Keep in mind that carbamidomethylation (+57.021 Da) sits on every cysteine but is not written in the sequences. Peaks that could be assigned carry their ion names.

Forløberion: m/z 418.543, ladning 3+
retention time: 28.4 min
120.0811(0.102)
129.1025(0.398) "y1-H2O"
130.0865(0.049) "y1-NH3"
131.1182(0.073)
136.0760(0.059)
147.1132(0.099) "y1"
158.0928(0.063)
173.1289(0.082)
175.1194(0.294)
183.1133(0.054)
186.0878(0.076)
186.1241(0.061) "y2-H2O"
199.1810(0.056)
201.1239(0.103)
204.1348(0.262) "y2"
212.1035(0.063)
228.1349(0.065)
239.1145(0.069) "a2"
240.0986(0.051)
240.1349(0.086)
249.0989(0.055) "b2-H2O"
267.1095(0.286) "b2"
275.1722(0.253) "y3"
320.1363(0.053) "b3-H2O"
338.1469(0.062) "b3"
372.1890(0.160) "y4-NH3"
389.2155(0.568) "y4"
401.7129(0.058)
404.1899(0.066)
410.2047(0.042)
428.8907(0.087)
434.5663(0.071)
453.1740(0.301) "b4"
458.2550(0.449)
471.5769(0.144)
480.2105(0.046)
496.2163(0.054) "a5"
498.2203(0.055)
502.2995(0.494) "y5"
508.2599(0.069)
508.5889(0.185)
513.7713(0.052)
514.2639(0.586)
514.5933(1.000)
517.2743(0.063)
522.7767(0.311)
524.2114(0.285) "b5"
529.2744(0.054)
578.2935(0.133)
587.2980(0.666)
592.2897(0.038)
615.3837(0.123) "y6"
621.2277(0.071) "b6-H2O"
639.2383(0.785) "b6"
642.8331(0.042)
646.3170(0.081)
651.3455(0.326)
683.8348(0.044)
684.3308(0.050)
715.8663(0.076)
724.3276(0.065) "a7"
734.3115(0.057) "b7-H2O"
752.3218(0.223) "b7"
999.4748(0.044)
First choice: HEADADLINAGK
Reliability: near certain
Formula: C52H84N16O20 | Backbone bonds with an ion: 10 of 11 | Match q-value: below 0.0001 | Observed mass: 1252.607 Da | Order taken from the database: H1-E2

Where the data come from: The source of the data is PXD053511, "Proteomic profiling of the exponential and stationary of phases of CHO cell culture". The sample material stems from Cricetulus griseus. Sample conditions: strain: CHO-K1GS (non-antibody producing); material: cell pellet; medium: CD FortiCHO with 4 mM L-glutamine; treatment: cycloheximide before harvest; dose: 100 µg/ml for 5 min; time: 96 h (exponential phase). Digestion: trypsin. Data were collected with HCD fragmentation on Orbitrap Eclipse.